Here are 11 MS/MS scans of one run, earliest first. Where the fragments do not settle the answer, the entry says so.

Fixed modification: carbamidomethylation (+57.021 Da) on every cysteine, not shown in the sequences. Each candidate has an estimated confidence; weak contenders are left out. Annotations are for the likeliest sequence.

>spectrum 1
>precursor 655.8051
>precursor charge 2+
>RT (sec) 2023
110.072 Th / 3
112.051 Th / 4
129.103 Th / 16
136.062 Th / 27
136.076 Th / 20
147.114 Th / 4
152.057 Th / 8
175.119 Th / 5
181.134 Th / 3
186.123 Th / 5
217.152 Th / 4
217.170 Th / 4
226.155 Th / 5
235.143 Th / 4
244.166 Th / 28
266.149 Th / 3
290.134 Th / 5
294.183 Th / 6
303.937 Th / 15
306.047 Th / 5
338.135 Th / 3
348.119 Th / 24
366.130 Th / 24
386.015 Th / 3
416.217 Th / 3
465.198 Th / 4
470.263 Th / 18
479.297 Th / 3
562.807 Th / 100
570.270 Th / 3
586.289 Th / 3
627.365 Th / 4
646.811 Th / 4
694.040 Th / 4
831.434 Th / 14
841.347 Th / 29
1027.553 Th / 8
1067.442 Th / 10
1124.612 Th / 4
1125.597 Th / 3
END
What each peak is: 147.114 y1 +K, 244.166 y2 +P, 470.263 y4 +PE, 841.347 b6, 1067.442 b8 +PE, 129.103 y1-H2O, 226.155 y2-H2O, 646.811 parent-H2O^2+, 136.076 imm. Y
Shortlist:
- YNERYDPEPK, probability 90%
Matched intensity: 30%; Bonds covered: 3 of 9
Probably co-isolated: GKPPVPNSTVSAR [z=2] - 175.119 y1, 186.123 b2, 479.297 b5, 831.434 y8, 1027.553 y10, 1124.612 y11

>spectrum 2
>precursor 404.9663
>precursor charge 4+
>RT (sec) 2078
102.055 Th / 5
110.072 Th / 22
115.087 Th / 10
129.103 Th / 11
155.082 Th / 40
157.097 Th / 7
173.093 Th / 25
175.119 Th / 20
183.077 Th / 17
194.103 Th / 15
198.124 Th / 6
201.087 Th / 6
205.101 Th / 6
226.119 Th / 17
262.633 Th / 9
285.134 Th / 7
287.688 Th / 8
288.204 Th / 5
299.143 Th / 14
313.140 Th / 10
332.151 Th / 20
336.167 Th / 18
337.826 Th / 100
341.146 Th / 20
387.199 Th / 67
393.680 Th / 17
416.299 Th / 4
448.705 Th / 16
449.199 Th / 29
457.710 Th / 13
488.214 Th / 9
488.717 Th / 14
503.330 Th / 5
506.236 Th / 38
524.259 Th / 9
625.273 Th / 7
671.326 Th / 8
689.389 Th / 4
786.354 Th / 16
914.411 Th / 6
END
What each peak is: 175.119 y1 +R, 288.204 y2 +I, 416.299 y3 +K, 503.330 y4 +S, 287.688 y5^2+ +A, 689.389 y6 +D, 205.101 a2, 110.072 imm. H
Shortlist:
- TMKHTTDLDASKIR, probability 90%
Matched intensity: 11%; Bonds covered: 6 of 13
Probably co-isolated: EAPQDFHPDR [z=3] - 201.087 b2, 387.199 y3, 524.259 y4, 671.326 y5, 786.354 y6, 914.411 y7

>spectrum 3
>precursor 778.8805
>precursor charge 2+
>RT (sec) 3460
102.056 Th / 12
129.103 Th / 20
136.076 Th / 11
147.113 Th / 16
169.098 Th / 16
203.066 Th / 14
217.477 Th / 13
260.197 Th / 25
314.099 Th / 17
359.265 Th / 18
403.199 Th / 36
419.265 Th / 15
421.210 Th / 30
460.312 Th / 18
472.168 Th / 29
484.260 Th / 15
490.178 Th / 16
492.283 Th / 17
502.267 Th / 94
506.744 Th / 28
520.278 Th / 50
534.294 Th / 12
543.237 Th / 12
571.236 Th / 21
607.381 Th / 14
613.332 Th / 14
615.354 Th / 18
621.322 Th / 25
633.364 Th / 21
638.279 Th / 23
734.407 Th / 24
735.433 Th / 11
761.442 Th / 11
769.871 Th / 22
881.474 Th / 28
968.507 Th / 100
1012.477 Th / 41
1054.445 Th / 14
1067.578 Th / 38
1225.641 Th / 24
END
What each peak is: 147.113 y1 +K, 419.265 y4 +SGK, 534.294 y5 +D, 621.322 y6 +S, 734.407 y7 +L, 881.474 y8 +F, 968.507 y9 +S, 1067.578 y10 +V, 1225.641 y12 +GT, 613.332 y12^2+, 203.066 b2 +DS, 490.178 b5 +EGT, 129.103 y1-H2O, 314.099 b3-H2O, 472.168 b5-H2O, 571.236 b6-H2O, 769.871 parent-H2O^2+, 102.056 imm. E
Shortlist:
- DSEGTVSFLSDSGKK, probability 99%
Matched intensity: 45%; Bonds covered: 10 of 14

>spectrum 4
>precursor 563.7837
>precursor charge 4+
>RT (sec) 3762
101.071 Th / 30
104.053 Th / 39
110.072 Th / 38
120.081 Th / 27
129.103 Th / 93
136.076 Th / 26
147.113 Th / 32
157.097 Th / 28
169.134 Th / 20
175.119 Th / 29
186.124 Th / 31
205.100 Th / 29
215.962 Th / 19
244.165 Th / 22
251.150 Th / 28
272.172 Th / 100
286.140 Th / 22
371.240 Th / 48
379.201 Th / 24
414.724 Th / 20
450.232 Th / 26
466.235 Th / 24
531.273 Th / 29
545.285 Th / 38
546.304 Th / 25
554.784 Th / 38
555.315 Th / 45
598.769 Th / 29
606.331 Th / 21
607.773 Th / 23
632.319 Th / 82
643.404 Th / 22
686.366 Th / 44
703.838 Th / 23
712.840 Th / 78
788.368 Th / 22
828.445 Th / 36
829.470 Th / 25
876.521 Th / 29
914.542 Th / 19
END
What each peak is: 175.119 y1 +R, 371.240 y3 +PV, 186.124 y3^2+, 531.273 y4 +C, 632.319 y5 +T, 828.445 y7 +PV, 414.724 y7^2+, 607.773 b10^2+, 712.840 b12^2+ +PI, 598.769 b10-H2O^2+, 703.838 b12-H2O^2+, 110.072 imm. H
Shortlist:
- EAEHHCLLHSPIPVTCPVR, probability 90%
Matched intensity: 34%; Bonds covered: 6 of 18

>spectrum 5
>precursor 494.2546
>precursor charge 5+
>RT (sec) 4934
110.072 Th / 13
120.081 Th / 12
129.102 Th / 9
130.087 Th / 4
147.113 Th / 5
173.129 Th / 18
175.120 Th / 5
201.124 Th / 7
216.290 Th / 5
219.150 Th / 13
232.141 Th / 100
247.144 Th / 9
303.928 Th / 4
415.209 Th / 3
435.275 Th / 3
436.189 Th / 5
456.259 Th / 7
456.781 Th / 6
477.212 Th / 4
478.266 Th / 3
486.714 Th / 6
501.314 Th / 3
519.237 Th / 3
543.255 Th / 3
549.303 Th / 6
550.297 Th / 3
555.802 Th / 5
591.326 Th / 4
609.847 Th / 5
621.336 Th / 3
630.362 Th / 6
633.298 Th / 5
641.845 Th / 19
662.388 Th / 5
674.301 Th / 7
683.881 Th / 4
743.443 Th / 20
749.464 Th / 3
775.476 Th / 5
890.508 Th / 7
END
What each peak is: 147.113 y1 +K, 173.129 y3^2+ +VV, 456.781 y8^2+, 436.189 b7^2+, 486.714 b8^2+ +T, 543.255 b9^2+ +L, 674.301 b11^2+ +FD, 519.237 b13^3+ +HA, 129.102 y1-H2O, 130.087 y1-NH3, 110.072 imm. H, 120.081 imm. F
Shortlist:
- HERDAFDTLFDHAPDKLNVVK, probability 90%
Matched intensity: 25%; Bonds covered: 7 of 20

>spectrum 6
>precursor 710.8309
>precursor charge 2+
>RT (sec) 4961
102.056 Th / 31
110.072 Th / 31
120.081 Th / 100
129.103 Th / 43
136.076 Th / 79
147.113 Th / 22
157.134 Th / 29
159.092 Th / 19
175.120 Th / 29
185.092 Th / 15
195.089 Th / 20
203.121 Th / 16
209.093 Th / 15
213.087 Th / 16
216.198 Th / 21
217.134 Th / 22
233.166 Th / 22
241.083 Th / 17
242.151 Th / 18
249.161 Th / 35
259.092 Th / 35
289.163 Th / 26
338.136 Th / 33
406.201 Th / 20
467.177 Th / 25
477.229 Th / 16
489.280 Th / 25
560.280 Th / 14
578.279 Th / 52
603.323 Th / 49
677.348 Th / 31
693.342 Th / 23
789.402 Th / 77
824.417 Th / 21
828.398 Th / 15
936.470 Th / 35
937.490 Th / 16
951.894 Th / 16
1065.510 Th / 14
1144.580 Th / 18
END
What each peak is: 175.120 y1 +R, 289.163 y3 +GG, 489.280 y5 +SL, 603.323 y6 +N, 789.402 y7 +W, 936.470 y8 +F, 1065.510 y9 +E, 209.093 b2-H2O, 338.136 b3-H2O, 467.177 b4-H2O, 102.056 a1, 241.083 internal EE-H2O, 259.092 internal EE, 120.081 imm. F, 159.092 imm. W
Shortlist:
- EPEEFWNSLGGR, probability 99%
Matched intensity: 46%; Bonds covered: 7 of 11

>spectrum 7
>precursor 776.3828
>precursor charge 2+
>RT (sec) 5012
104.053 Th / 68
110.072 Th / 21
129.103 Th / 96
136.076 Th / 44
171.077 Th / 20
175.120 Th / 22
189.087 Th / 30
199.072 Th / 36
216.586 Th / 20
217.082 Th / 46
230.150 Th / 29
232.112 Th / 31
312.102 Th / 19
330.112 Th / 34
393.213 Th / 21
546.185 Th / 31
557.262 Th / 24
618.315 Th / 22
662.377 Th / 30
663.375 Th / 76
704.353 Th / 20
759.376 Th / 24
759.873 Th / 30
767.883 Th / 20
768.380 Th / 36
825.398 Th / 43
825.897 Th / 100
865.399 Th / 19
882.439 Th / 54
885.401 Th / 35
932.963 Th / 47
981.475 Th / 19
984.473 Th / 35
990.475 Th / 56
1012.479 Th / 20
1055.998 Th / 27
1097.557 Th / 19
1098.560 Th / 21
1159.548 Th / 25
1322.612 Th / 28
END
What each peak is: 865.399 y8, 1012.479 y9 +F, 1159.548 y10 +F, 1322.612 y11 +Y, 230.150 b2 +TK, 393.213 b3 +Y, 129.103 y1-H2O, 136.076 imm. Y
Shortlist:
- TKYFFFDDGNGLK, probability 90%
Matched intensity: 20%; Bonds covered: 4 of 12
Probably co-isolated: ESMDTIDQATHLVEQAHNMR [z=3] - 175.120 y1, 217.082 b2, 557.262 y4, 885.401 y7, 984.473 y8, 1097.557 y9

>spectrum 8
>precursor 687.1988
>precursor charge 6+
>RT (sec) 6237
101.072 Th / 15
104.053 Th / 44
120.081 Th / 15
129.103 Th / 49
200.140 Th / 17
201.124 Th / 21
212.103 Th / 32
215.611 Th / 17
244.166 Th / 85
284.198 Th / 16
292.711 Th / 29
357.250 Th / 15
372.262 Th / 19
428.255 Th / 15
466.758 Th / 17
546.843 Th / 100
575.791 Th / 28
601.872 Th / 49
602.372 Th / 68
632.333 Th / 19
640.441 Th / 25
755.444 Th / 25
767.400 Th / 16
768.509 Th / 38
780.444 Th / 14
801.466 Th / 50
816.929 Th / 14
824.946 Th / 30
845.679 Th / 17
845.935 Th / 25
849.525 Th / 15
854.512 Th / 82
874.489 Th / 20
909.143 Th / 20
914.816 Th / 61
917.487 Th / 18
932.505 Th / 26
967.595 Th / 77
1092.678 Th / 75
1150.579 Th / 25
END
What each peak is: 244.166 y2 +PK, 372.262 y3 +K, 801.466 y7, 932.505 y8 +M, 466.758 y8^2+, 1150.579 y10 +SM, 575.791 y10^2+, 632.333 y11^2+ +L, 767.400 y21^3+, 129.103 b2^2+ +KK, 428.255 b7^2+, 824.946 b14^2+, 874.489 b15^2+ +V, 914.816 b25^3+, 101.072 imm. Q, 104.053 imm. M
Shortlist:
- KKEIIQDVTLHDLDVANARPQGGQDILSMMGQLMKPK, probability 90%
Matched intensity: 39%; Bonds covered: 12 of 36

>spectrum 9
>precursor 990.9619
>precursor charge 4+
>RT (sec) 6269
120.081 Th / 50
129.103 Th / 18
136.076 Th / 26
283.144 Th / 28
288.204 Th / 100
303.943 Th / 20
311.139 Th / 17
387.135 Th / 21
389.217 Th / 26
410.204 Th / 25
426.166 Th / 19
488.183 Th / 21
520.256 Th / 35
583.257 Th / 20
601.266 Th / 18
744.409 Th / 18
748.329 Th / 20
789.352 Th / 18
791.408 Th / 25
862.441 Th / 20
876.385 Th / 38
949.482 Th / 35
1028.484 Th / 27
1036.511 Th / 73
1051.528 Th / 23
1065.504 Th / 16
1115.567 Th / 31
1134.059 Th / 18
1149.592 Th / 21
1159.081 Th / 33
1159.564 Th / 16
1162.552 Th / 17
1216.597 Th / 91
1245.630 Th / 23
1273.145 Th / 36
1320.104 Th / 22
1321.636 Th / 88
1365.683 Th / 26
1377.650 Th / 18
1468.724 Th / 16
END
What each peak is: 288.204 y2 +IR, 1162.552 y20^2+, 387.135 b3 +CPE, 488.183 b4 +T, 601.266 b5 +L, 748.329 b6 +F, 876.385 b7 +Q, 1377.650 b12, 583.257 b5-H2O, 120.081 imm. F, 136.076 imm. Y
Shortlist:
- CPETLFQPSFIGMESAGIHETTYNSIMKCDIDIR, probability 60%
- none of these, probability 40%
Probably co-isolated: YFDSFGDLSSASAIMGNAK [z=2] - 311.139 b2, 389.217 y4, 426.166 b3, 520.256 y5, 791.408 y8, 862.441 y9, 949.482 y10, 1036.511 y11, 1149.592 y12, 1321.636 y14

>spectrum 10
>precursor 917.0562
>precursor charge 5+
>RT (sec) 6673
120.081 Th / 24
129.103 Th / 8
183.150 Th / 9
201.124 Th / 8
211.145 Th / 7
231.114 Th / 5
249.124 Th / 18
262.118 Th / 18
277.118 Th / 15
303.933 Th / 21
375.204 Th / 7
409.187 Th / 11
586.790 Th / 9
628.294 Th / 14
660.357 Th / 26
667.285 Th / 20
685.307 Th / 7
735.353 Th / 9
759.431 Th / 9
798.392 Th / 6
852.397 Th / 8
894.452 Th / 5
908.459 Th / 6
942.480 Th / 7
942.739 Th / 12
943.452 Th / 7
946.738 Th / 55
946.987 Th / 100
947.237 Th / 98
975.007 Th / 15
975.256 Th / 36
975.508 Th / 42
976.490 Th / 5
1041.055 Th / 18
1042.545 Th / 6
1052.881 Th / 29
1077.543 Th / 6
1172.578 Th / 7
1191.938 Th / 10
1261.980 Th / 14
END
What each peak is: 660.357 y6, 759.431 y7 +V, 1041.055 y19^2+, 1052.881 y28^3+, 1191.938 y32^3+, 1261.980 y34^3+ +PL, 277.118 b2 +EF, 685.307 b5 +FNF, 798.392 b6 +L, 129.103 y1-H2O, 667.285 b5-H2O, 1077.543 b9-H2O, 249.124 a2, 375.204 internal NFL, 409.187 internal FFN, 120.081 imm. F
Shortlist:
- EFFNFLPLSSQDPAPIRECHDPSDRLVPELDTVVPLESSK, probability 60%
- none of these, probability 40%

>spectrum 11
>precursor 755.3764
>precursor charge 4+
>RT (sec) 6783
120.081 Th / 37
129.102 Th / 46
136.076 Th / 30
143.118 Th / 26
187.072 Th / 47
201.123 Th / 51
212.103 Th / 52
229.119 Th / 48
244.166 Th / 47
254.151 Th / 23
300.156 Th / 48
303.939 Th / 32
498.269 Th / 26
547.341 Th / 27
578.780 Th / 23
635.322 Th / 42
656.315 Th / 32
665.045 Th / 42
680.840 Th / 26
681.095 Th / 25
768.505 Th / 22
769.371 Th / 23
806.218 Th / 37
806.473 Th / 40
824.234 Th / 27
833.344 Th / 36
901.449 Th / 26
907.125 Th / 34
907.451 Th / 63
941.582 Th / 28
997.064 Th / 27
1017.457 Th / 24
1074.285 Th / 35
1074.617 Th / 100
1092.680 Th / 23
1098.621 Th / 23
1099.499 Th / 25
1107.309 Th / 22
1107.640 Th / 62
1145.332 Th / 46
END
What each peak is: 656.315 y5, 578.780 y9^2+, 635.322 y10^2+ +I, 907.125 y22^3+, 187.072 b2 +EG, 300.156 b3 +I, 498.269 internal IPWT, 120.081 imm. F, 136.076 imm. Y
Shortlist:
- EGIPWTKVEYFDNGIICNLIEHSQR, probability 60%
- none of these, probability 40%

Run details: Origin (species): Mus musculus. Recorded for this sample: genotype: wild type; health: healthy. Enzymatic digestion was performed using trypsin. Spectra were acquired by HCD fragmentation; the instrument was Q Exactive HF-X.